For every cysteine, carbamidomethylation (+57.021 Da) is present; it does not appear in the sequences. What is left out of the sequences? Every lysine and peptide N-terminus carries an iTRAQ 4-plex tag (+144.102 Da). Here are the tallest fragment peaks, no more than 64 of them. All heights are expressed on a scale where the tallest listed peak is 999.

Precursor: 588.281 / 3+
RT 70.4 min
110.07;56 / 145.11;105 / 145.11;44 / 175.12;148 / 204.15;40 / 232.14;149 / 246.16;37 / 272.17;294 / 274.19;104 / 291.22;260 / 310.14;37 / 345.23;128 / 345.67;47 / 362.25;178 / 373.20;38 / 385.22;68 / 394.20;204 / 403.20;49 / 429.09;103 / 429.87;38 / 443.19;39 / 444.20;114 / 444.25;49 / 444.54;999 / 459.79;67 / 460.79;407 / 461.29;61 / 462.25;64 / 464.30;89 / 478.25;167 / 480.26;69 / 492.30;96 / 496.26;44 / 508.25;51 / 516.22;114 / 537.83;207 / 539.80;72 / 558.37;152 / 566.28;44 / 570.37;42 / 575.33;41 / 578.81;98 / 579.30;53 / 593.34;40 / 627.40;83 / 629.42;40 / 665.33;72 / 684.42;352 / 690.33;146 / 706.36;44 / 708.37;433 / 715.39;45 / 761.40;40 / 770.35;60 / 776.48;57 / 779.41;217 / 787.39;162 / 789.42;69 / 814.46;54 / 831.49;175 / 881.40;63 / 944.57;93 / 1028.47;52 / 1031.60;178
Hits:
1. TFSLDAVPPDHS[Phospho]PR (prob. 99%)
Molecular formula: C72[13C]3H116N20[15N]O26P
Backbone bonds with an ion: 8 of 13
From protein: Rhotekin (RTKN, Q9BST9)
Location: 518-531
Protein's organism: Homo sapiens
Peak identities: 110.07 [immonium H]; 145.11 [whole tag]; 175.12 [y1]; 246.16 [b1]; 272.17 [y2]; 310.14 [int. PPD]; 345.67 [y6-H3PO4 2+]; 394.20 [y7-H3PO4 2+]; 443.19 [y7 2+]; 462.25 [b3-H2O]; 478.25 [y4-H3PO4]; 480.26 [b3]; 575.33 [b4-H2O]; 593.34 [b4]; 708.37 [b5]; 761.40 [b6-H2O]; 779.41 [b6]; 787.39 [y7-H3PO4]

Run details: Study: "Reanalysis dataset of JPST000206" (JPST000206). The sample was sourced from Homo sapiens. Experimental condition: strain: HCT116; material: cells; extract: IMAC phosphopeptide enrichment; itraq mix: metastatic clone (116, 117) and non-metastatic parent clone (114, 115). The protease used was trypsin. Measurements were performed with LTQ Orbitrap Velos as the instrument.